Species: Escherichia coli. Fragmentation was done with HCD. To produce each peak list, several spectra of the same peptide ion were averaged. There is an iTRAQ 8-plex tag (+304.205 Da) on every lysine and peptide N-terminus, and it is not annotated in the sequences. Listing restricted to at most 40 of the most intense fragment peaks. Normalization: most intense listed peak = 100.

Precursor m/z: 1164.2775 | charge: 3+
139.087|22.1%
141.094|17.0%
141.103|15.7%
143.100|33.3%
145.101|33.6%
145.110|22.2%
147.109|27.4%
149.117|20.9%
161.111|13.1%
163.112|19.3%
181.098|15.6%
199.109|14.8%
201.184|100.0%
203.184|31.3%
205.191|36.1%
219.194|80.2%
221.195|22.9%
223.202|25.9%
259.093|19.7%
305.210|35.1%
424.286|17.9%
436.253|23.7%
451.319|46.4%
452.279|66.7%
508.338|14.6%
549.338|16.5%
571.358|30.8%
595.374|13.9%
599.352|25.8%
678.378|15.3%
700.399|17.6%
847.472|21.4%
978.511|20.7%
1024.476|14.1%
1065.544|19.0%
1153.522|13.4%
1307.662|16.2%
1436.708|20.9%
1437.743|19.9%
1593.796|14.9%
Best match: FFTFMSIEEINALEEEDKNSGK
Match confidence: 99%
Modifications: only the fixed ones | Chemical formula: C135[13C]21H244N35[15N]3O49S | Calculated monoisotopic mass: 3489.8106 Da | Matched intensity: 37% | Bond coverage: 12 of 21 | Protein match: Tyrosine--tRNA ligase (tyrS, P0AGJ9) | Protein's organism: Escherichia coli
Peaks accounted for: 305.210 (cleaved tag), 424.286 (a1), 451.319 (y1), 452.279 (b1), 508.338 (y2), 571.358 (y5^2), 595.374 (y3), 599.352 (b2), 700.399 (b3), 847.472 (b4), 978.511 (b5), 1065.544 (b6), 1307.662 (b8), 1436.708 (b9), 1437.743 (y20-H2O^2)